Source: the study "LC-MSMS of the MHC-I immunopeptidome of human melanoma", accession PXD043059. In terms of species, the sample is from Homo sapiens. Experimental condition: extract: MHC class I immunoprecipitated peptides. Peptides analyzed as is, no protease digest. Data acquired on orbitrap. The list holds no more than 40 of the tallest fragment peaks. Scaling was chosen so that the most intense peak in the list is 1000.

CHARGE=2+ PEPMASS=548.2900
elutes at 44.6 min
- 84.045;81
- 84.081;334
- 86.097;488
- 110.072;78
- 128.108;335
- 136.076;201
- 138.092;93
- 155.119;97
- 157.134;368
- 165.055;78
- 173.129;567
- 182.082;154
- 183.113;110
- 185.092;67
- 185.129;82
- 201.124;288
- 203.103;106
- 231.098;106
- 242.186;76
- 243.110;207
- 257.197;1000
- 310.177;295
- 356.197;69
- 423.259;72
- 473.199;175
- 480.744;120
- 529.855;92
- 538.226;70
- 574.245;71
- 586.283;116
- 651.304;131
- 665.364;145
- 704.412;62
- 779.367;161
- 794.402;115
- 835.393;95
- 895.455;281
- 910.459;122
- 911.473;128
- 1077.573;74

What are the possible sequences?
VTTENQLKY
ID confidence: 99%

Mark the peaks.
84.045 Imm-E-H2O, 84.081 Imm-K-NH3, 86.097 Imm-L/I, 136.076 Imm-Y, 173.129 a2, 182.082 y1, 183.113 b2-H2O, 201.124 b2, 310.177 y2, 356.197 NQL internal, 423.259 y3, 473.199 TENQ internal, 665.364 y5, 794.402 y6, 895.455 y7

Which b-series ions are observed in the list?
b2.

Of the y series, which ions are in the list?
y1, y2, y3, y5, y6 and y7.

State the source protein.
Unconventional myosin-Ic (MYO1C, O00159), residues 329 to 337.